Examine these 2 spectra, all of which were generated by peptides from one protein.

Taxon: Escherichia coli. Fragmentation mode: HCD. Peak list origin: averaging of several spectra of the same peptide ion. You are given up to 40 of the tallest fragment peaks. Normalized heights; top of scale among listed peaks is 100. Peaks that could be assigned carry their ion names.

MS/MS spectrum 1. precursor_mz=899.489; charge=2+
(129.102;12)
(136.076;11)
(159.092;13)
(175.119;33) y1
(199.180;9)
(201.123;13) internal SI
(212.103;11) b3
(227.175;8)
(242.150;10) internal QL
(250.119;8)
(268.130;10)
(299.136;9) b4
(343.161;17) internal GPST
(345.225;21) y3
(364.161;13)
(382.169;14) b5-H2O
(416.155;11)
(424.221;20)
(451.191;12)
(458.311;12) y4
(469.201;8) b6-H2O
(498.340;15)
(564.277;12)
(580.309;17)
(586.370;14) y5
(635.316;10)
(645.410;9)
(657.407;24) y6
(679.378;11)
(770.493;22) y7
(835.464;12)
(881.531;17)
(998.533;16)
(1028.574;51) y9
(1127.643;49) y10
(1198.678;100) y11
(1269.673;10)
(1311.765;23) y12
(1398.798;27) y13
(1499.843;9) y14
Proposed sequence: GGPSTSIAVEELAQLGIR (confidence 99%)

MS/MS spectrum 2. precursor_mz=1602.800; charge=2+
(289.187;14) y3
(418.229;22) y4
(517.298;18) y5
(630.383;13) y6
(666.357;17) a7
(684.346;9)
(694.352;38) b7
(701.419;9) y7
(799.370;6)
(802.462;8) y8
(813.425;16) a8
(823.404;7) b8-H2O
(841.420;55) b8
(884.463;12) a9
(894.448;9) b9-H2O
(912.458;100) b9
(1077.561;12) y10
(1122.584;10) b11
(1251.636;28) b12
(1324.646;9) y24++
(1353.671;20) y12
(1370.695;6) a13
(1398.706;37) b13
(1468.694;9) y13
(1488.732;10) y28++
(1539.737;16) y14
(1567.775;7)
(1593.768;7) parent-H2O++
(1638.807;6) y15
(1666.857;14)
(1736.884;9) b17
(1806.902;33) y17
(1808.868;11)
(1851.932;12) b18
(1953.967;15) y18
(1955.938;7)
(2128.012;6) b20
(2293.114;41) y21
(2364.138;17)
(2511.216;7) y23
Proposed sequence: LDGASLHFAPLEFPAVADFEC[+71.0371]TTALVEAAK (confidence 99%)

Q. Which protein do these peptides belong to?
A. Uridine phosphorylase (udp, P12758).

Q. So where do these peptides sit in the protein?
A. GGPSTSIAVEELAQLGIR (70-87), LDGASLHFAPLEFPAVADFECTTALVEAAK (116-145).

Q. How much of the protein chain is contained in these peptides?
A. That is 48 of 253 residues, so 19%.